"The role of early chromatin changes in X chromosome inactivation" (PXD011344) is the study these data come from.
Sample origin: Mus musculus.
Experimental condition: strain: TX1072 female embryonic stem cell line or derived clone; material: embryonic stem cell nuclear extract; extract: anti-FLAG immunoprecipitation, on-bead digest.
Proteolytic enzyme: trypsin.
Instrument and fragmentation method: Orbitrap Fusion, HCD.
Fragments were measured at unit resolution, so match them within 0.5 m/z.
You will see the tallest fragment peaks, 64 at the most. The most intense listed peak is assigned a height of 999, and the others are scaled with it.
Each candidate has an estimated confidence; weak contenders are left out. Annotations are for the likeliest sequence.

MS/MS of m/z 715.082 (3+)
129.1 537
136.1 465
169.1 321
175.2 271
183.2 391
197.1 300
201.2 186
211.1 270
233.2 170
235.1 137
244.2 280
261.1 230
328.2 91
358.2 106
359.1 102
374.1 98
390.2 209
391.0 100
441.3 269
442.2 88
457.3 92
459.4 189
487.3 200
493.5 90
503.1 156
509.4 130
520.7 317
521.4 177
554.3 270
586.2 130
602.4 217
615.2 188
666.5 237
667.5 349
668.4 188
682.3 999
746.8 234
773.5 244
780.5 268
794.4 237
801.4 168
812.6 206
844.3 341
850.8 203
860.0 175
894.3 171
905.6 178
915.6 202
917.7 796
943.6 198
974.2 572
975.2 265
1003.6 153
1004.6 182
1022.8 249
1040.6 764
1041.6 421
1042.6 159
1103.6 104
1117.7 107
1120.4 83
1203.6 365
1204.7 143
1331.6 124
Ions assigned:
y1 175.2
y3 441.3
y4 554.3
y5 667.5
y6 780.5
y7 943.6
y8 1040.6
y8(2+) 520.7
y9 1203.6
y9(2+) 602.4
y10 1331.6
y10(2+) 666.5
y13(2+) 844.3
y14(2+) 917.7
y15(2+) 974.2
y16(2+) 1022.8
b2 197.1
b4 457.3
b5 586.2
b7 812.6
b9 1103.6
a2 169.1
b11(2+) or y16(3+) 682.3
imm. Y 136.1
y3 M+1 442.2
y5 M+1 668.4
y8 M+1 1041.6
y9 M+1 1204.7
Sequence: VPLFEILKYPYLLLHER
Confidence in the match: 99%
Protein: Probable helicase senataxin (Setx, A2AKX3)
Position in protein: 112-128
Measured neutral mass: 2142.224 Da
Order taken from the database: H15-E16